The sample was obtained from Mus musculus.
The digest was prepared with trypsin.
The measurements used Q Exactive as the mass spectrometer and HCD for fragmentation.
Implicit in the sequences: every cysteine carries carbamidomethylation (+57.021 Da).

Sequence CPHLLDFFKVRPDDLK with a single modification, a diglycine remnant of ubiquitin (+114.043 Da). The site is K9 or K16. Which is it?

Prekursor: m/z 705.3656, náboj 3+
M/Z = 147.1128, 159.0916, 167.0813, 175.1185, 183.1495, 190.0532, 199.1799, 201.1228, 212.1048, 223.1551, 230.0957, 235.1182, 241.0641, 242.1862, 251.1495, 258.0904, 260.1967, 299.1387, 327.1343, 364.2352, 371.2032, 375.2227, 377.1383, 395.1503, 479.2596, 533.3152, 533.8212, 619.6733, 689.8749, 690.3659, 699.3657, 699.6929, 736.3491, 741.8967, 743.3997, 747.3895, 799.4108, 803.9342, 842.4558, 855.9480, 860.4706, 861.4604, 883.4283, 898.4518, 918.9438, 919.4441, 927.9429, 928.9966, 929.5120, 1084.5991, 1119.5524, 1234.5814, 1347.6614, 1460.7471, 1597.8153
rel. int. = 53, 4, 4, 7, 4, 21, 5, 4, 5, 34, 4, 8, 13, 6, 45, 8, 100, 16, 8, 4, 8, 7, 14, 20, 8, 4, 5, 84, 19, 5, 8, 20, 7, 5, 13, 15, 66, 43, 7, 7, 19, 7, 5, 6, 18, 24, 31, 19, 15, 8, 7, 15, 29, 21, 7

The modification is located at K9, i.e. CPHLLDFFK[GG]VRPDDLK. Ion(s) y1 at 147.1128, y2 at 260.1967 and b14²⁺ at 927.9429: match for K9, no match for K16.

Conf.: 99%
Explained peaks:
147.1128: y1
260.1967: y2
375.2227: y3
743.3997: y6
1084.5991: y8
689.8749: y10²⁺
747.3895: y11²⁺
803.9342: y12²⁺
860.4706: y13²⁺
928.9966: y14²⁺
619.6733: y14³⁺
258.0904: b2
395.1503: b3
736.3491: b6
883.4283: b7
927.9429: b14²⁺
242.1862: y2-H2O
377.1383: b3-H2O
918.9438: b14-H2O²⁺
919.4441: b14-NH3²⁺
230.0957: a2
699.3657: prec-H2O³⁺
699.6929: prec-NH3³⁺
223.1551: internal HL-CO
235.1182: internal PH
251.1495: internal HL
364.2352: internal HLL
479.2596: internal HLLD